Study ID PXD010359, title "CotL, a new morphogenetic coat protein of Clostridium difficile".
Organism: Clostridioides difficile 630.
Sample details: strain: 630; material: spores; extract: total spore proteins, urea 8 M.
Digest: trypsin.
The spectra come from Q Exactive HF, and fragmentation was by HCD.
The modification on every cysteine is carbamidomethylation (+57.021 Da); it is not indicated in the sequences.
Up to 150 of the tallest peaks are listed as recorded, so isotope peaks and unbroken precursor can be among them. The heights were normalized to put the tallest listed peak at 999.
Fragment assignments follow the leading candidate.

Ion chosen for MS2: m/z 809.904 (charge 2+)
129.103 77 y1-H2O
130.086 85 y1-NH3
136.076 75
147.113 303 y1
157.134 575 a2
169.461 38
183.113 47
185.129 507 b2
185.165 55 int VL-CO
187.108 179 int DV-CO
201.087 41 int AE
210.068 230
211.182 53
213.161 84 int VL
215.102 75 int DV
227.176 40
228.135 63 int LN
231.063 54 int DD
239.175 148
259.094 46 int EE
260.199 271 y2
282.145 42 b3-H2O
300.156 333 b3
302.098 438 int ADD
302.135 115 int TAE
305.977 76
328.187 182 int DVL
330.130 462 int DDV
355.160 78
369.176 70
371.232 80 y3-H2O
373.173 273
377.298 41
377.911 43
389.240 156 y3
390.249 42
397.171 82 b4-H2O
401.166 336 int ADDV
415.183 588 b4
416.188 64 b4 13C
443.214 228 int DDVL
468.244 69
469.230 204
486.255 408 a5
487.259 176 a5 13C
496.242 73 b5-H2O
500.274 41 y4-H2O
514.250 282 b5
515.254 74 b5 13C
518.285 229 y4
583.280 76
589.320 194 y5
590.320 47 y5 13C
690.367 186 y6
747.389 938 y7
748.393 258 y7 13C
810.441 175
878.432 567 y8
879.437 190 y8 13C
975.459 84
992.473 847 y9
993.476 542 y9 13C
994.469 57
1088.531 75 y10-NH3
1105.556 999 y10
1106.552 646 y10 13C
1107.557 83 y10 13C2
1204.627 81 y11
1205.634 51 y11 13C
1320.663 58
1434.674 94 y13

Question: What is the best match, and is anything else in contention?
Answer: LADDVLNMGTAEEIK
Confidence: 99%